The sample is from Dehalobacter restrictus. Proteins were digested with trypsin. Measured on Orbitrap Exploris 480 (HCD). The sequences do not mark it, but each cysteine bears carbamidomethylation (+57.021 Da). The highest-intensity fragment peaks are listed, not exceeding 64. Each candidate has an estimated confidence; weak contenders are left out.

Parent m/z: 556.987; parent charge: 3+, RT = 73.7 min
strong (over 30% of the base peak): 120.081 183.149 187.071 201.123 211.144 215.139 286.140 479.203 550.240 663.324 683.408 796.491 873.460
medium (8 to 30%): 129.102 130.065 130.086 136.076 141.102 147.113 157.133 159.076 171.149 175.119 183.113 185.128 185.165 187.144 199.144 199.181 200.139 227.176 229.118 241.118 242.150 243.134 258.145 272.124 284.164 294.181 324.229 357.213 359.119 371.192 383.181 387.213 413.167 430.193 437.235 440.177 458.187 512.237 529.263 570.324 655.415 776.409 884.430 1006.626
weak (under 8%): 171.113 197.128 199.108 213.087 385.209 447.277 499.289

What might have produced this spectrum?
KDALAALLPLLAGSCR - 0.99

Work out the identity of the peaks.
- 175.119: y1
- 242.150: internal-LAG
- 324.229: internal-LLP
- 371.192: internal-DALA
- 437.235: y8(2+)
- 447.277: b9(2+)
- 479.203: y4
- 499.289: b5
- 550.240: y5
- 570.324: b6
- 655.415: a7
- 663.324: y6
- 683.408: b7
- 776.409: y7
- 796.491: b8
- 873.460: y8
- 1006.626: b10

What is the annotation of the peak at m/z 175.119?
Peak at m/z 175.119, assigned y1: the last residue (R), charge 1+.

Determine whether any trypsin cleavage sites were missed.
It contains 1, located after K1.

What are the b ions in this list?
b5, b6, b7, b8, b9 and b10.